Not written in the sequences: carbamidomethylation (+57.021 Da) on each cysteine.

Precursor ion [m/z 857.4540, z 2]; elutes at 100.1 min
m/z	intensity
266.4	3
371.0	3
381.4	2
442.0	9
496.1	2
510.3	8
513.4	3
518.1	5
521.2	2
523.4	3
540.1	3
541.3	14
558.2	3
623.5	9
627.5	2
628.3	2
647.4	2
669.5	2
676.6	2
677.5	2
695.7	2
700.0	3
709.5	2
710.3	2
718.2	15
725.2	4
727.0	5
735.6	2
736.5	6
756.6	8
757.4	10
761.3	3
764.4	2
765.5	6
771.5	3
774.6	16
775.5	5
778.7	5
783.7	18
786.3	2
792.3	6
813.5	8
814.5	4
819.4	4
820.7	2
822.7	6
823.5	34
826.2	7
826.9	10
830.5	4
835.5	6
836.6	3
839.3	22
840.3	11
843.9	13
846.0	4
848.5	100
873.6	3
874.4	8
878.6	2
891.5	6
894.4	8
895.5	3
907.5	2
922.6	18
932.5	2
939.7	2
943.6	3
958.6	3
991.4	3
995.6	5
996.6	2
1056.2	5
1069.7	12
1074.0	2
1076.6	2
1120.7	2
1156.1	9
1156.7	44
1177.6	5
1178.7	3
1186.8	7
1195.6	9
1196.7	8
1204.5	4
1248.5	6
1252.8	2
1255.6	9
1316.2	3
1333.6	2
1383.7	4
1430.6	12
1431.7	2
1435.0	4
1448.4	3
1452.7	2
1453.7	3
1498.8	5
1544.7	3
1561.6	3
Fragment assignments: y2 +LK[Label:13C(6)] (266.4); y3 +D (381.4); y4 +E (510.3); y5 +I (623.5); y6 +L (736.5); y7 +S (823.5); y8 +V (922.6); y9 +F (1069.7); y10 +S (1156.7); y11 +V (1255.6); y13 +DQ (1498.8); b8 (891.5); b5-NH3 (541.3); b8-NH3 (874.4); precursor-H2O²⁺ (848.5)
Proposed sequence: QSDQVSFVSLIEDLK[Label:13C(6)]
Reliability: confident
PTMs: a heavy SILAC label on K15 | Precursor error: +0.4 ppm | Intensity explained: 40% | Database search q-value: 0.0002 | Protein's organism: Mus musculus | Order taken from the database: Q1-S2, D3-Q4, L14-K15

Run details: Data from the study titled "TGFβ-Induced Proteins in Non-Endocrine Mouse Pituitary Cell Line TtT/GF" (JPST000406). The sample material stems from Mus musculus. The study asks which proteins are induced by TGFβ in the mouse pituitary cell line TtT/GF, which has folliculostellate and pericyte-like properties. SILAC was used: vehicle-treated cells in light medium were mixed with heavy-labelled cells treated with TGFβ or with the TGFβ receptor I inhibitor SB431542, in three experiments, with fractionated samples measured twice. Sample details: strain: TtT/GF; material: cultured cells; silac mix: vehicle (light) and SB431542 TGFβ receptor I inhibitor (heavy); fraction: fraction 2. Proteins were digested with trypsin. Instrument = LTQ Orbitrap. MS2 resolution: low (0.5 m/z tolerance).